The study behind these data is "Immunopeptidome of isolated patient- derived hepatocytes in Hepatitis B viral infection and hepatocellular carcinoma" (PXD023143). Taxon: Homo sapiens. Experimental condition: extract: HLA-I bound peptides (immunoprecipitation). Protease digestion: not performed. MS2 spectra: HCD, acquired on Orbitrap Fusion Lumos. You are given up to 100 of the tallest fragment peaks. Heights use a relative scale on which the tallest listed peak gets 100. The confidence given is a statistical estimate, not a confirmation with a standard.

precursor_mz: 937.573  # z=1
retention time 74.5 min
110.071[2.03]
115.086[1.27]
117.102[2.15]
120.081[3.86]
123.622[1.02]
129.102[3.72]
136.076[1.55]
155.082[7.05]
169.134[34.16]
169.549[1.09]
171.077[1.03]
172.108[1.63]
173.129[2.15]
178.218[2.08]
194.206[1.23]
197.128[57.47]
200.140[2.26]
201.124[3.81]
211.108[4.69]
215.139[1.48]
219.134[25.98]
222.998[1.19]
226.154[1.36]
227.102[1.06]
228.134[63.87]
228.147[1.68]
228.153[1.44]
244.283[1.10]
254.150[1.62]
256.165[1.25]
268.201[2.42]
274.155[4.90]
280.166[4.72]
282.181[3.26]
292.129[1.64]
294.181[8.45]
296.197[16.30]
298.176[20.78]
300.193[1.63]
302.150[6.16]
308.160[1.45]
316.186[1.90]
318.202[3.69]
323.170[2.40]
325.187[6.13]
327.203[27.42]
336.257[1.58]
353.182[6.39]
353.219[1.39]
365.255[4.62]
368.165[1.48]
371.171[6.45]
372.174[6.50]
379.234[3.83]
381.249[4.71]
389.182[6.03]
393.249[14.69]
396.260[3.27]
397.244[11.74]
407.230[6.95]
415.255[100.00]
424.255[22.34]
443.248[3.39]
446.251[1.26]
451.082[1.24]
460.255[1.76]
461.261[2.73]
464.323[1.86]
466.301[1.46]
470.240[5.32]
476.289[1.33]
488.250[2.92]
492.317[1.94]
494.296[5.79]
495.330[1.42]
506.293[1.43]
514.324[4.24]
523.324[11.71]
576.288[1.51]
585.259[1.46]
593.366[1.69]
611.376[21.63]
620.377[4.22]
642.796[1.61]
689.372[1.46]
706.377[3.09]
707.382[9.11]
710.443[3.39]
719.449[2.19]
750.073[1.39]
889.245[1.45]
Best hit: VQVPVPVTV, probability 0.99
Modifications: none; Explained intensity: 75%; Cleavages seen: 6 of 8; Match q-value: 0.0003; From protein: Transcriptional repressor CTCF (CTCF, P49711); Neutral mass: 936.566 Da; Order not shown by the fragments: V1-Q2, T8-V9
Identified fragments: 169.13 (internal VP-28); 197.13 (internal VP); 200.14 (a_2); 201.12 (y_2-18); 219.13 (y_2); 228.13 (b_2); 280.17 (internal PVT-18); 294.18 (internal PVP); 296.20 (internal VPV); 298.18 (internal PVT); 300.19 (y_3-18); 318.20 (y_3); 325.19 (internal QVP); 327.20 (b_3); 393.25 (internal VPVP); 396.26 (a_4); 397.24 (y_4-18); 407.23 (b_4-17); 415.26 (y_4); 424.26 (b_4); 494.30 (internal PVPVT); 495.33 (a_5); 506.29 (b_5-17); 514.32 (y_5); 523.32 (b_5); 593.37 (y_6-18); 611.38 (y_6); 620.38 (b_6); 710.44 (y_7); 719.45 (b_7)